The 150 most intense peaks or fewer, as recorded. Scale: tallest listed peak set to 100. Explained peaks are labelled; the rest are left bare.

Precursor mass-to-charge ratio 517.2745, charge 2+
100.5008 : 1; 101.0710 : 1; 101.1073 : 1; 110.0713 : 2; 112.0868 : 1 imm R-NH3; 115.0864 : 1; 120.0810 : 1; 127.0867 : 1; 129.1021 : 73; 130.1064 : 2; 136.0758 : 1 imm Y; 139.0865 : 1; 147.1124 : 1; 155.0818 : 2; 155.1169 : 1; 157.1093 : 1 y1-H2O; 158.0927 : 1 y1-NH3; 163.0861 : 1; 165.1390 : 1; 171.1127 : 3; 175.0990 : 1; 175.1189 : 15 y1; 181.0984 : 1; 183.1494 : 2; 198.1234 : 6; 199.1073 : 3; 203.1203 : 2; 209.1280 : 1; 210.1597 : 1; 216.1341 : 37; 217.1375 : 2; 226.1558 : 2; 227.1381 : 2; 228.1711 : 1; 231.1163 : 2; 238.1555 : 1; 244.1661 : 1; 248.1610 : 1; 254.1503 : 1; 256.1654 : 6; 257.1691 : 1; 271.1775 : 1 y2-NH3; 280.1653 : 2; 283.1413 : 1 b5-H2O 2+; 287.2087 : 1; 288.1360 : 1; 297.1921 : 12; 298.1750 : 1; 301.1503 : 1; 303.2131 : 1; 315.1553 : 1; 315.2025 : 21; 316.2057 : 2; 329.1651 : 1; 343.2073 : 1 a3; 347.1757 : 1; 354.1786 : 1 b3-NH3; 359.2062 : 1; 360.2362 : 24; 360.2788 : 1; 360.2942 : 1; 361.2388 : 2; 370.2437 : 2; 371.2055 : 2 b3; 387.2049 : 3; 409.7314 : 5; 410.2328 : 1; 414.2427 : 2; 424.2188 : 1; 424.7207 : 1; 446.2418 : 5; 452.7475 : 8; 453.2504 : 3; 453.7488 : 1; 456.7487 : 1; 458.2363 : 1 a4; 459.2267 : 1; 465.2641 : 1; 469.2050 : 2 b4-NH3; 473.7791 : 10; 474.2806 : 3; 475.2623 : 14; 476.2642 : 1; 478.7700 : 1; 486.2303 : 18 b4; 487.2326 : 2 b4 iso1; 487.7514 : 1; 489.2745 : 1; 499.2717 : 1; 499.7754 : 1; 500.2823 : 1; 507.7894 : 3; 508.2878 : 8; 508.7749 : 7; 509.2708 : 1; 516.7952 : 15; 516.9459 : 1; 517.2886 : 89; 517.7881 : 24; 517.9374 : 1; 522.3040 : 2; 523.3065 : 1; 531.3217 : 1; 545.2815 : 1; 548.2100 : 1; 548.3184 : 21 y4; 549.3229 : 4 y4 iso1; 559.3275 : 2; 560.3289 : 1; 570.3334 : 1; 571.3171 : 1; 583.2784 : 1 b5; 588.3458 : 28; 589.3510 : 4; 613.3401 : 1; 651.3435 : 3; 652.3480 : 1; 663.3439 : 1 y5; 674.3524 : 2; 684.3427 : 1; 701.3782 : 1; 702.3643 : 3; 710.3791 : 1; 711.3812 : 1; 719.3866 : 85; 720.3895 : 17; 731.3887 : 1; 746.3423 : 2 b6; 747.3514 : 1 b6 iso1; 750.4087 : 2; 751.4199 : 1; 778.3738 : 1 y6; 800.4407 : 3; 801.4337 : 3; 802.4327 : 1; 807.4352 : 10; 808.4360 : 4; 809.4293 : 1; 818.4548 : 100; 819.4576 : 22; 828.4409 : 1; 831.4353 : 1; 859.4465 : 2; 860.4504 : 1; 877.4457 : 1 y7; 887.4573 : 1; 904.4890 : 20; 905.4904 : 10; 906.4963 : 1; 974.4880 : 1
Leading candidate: RVDDPYLR
ID confidence: fairly confident
Precursor mass error: -0.8 ppm
Cleavages seen: 7 of 7
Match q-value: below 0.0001
From protein: Phosphoenolpyruvate-protein phosphotransferase (Amuc_1756, B2UML8)
Protein positions: 128-135
Probably mixed in: KPGVEYALR/2 at m/z 516.80, with b2 226.16, y4 522.30, y5 651.34, b6 674.35, y6 750.41, y7 807.44, y8 904.49

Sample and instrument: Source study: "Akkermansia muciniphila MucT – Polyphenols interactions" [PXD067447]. The sample under study is from Akkermansia muciniphila ATCC BAA-835. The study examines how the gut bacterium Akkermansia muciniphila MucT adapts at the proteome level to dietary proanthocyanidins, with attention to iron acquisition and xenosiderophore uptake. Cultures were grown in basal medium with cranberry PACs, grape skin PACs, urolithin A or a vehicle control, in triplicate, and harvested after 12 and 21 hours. Experimental condition: strain: MucT (ATCC BAA-835); material: cells; medium: basal medium; treatment: vehicle control; time: 21 h. Protein digestion was performed with trypsin. Note that the data were acquired on Orbitrap Exploris 480 with HCD fragmentation.